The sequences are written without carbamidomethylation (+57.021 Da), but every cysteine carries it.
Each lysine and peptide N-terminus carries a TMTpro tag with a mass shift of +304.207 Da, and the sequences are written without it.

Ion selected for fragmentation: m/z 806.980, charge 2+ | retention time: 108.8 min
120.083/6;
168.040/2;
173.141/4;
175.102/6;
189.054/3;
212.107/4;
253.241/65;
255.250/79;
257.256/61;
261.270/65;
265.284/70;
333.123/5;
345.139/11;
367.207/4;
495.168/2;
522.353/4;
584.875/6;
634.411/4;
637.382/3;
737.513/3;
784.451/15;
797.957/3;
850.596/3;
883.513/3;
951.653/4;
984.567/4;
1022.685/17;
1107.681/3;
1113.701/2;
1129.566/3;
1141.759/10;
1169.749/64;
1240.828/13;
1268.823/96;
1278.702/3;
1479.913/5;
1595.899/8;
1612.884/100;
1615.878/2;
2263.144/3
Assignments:
y(3) +PND	345.139
b(1) +K	737.513
b(2) +I	850.596
b(3) +T	951.653
b(4) +A	1022.685
b(5) +F	1169.749
b(6) +V	1268.823
b(8) +PN	1479.913
a(5)	1141.759
a(6)	1240.828
Possible peptides:
1. KITAFVPND | 99%
Elemental formula: C62[13C]14H123N13[15N]4O20; Explained intensity: 30%; Backbone bonds with an ion: 7 of 8; Peptide ends: one end was not made by the enzyme

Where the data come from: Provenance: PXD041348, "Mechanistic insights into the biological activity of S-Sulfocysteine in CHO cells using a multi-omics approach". In terms of species, the sample is from Cricetulus griseus. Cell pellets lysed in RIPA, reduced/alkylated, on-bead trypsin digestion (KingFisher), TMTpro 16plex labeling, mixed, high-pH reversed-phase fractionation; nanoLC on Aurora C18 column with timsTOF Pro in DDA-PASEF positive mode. Experimental condition: run type: fraction series; strain: CHO-K1 GS; material: cells; extract: tryptic peptides, high pH reversed-phase fraction; fraction: fraction 3. Digestion: trypsin. The spectra were recorded on timsTOF Pro.